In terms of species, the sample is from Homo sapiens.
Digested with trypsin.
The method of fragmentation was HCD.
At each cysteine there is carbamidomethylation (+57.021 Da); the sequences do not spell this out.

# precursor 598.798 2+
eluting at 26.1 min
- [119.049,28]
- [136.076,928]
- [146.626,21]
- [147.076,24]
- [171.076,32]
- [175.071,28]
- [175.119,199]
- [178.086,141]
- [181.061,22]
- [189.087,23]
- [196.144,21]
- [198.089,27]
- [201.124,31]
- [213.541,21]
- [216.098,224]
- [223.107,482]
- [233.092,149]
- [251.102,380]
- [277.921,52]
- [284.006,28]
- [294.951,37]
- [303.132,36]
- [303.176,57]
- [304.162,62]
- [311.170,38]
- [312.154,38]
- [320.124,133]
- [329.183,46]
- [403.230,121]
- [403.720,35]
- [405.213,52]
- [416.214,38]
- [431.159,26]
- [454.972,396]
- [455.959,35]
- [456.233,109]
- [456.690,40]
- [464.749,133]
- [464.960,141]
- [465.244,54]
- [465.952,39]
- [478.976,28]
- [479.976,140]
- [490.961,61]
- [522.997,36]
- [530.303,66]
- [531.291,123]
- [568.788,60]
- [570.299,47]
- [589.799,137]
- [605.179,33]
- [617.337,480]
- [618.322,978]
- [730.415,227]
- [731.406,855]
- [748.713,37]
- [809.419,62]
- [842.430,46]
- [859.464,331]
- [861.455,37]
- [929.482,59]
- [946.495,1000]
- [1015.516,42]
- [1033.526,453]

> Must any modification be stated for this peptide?
Yes, as follows: deamidation on Q9.

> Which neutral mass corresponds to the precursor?
Multiplying (m/z − 1.00728) by 2 gives a neutral mass of 1195.581 Da.

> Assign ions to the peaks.
ion	m/z
y(1)	175.119
y(2)	304.162
y(3)	403.230
y(4)	531.291
y(5)	618.322
y(6)	731.406
y(7)	859.464
y(8)	946.495
y(9)	1033.526
b(2)	251.102
y(7)-NH3	842.430
y(8)-H2O 2+	464.749
y(9)-H2O	1015.516
b(2)-H2O	233.092
b(3)-H2O	320.124
a(2)	223.107
prec-H2O 2+	589.799
internal-SS-CO	147.076
internal-SS	175.071
internal-SQ-H2O	198.089
internal-LS	201.124
internal-SQ	216.098
internal-SSQ	303.132
internal-SQL-H2O	311.170
internal-SQL	329.183
internal-SSQL	416.214
Y immonium	136.076

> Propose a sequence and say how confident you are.
YSSQLSQVQ(deam)R
ID confidence: almost certain, 98%